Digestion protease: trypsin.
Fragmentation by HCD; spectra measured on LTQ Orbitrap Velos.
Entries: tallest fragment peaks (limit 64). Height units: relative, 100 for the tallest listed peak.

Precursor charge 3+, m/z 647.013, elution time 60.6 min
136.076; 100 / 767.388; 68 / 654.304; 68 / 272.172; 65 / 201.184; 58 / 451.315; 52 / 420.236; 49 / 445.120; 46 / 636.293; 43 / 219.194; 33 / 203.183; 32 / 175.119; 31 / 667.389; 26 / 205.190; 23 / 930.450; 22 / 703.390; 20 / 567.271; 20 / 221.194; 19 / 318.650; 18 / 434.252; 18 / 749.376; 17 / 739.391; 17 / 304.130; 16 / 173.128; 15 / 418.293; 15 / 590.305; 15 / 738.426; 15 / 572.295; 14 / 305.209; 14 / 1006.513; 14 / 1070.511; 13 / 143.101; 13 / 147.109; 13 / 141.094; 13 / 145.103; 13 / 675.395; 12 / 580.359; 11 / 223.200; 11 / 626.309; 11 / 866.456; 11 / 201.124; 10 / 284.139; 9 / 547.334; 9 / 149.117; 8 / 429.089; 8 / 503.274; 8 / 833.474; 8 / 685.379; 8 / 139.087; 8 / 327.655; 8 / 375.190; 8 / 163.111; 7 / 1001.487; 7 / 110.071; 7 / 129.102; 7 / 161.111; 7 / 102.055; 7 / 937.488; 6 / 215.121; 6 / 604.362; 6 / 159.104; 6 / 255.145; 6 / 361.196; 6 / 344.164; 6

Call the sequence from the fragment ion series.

Precursor m/z 647.013, charge 3+, neutral mass 1938.017 Da.

y series, C-terminal residue first, counted from water plus a proton (19.018):
y1 451.315: +432.297 = K(+304.21)
y2 580.359: +129.044 = E
y3 667.389: +87.030 = S
y4 738.426: +71.037 = A
Taking the last y ion from MH+ leaves 1200.60 = a gap, left open

b ladder (N-terminus first), start = proton (1.007):
b1 420.236: +419.229 = D with the terminal +304.21
b2 567.271: +147.035 = M(+15.99)
b3 654.304: +87.033 = S
b4 767.388: +113.084 = L/I
b5 930.450: +163.062 = Y
b6 1001.487: +71.037 = A

Joining the ladders at b 1001.487 and y 738.426: 200.12 = a gap that fits L/I + S, or T + V (order open)

What the steps support is [iTRAQ8plex]-DM[Oxidation]SLYA(200.12 Da)ASEK[iTRAQ8plex]; they leave the rest open. Mass does not tell L from I, so L stands for either.

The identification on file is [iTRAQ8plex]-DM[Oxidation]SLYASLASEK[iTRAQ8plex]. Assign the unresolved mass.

- SL: calculated 200.116, observed 200.12
Calculated mass 1938.023 Da; observed 1938.017 Da.

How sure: 99%
Fragment matches: 136.076 imm. Y, 767.388 b4, 654.304 b3, 451.315 y1, 420.236 b1, 636.293 b3-H2O, 667.389 y3, 930.450 b5, 703.390 b4-CH4SO, 567.271 b2, 749.376 b4-H2O, 739.391 a4, 173.128 int(SL-CO), 590.305 b3-CH4SO, 738.426 y4, 305.209 intact tag, 1070.511 b7-H2O, 580.359 y2, 626.309 a3, 866.456 b5-CH4SO, 201.124 int(SL), 503.274 b2-CH4SO, 1001.487 b6, 102.055 imm. E, 937.488 b6-CH4SO